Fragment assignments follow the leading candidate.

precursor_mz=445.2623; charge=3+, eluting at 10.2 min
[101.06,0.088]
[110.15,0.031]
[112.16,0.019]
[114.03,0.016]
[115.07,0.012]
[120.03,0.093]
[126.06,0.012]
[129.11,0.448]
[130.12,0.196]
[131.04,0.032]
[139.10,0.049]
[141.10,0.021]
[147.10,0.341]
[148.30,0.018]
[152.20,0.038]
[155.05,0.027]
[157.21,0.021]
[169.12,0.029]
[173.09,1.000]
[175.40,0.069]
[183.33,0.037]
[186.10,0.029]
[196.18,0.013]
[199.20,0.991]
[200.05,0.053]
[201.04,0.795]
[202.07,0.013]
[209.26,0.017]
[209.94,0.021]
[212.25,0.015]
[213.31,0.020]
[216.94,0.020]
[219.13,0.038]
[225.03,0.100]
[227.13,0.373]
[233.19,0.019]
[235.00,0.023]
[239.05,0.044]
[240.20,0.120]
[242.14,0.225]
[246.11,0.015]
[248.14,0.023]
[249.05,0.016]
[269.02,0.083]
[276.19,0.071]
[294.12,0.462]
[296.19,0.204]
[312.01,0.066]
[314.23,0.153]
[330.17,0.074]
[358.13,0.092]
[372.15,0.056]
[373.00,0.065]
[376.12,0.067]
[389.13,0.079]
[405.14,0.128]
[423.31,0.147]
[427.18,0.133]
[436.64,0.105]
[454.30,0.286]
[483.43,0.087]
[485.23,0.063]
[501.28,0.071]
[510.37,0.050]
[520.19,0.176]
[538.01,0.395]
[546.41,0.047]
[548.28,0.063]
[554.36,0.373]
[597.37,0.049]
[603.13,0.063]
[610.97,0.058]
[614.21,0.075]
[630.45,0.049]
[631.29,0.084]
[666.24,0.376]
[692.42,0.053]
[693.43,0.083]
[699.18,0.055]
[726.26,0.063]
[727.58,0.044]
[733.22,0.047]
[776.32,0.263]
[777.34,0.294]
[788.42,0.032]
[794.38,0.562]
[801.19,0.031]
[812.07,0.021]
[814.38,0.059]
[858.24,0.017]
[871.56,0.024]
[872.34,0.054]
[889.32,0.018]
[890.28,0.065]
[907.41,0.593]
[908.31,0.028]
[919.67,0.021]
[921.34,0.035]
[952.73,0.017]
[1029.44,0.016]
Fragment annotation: y1 +K at 147.10; y2 +F at 294.12; y3 +E at 423.31; y4 +D at 538.01; y5 +K at 666.24; y6 +Q at 794.38; y7 +L at 907.41; y7^2+ at 454.30; y9^2+ +SL at 554.36; y10^2+ +L at 610.97; b2 +LL at 227.13; b3 +S at 314.23; b4 +L at 427.18; y1-H2O at 129.11; y3-H2O at 405.14; y4-H2O at 520.19; y6-H2O at 776.32; y6-NH3 at 777.34; b3-H2O at 296.19; a2 at 199.20; immonium F at 120.03; y7 isotope at 908.31
Candidate: LLSLLQKDEFK
Certainty: almost certain
Runners-up: -
Formula: C62H104N14O18; Theoretical neutral mass: 1332.7653 Da; Precursor mass error: -0.2 ppm; Precursor neutral mass: 1332.765 Da

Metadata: Peptides were produced with trypsin as the protease. What were the spectra measured on? Orbitrap Fusion Lumos. MS2 resolution: low (0.5 m/z tolerance).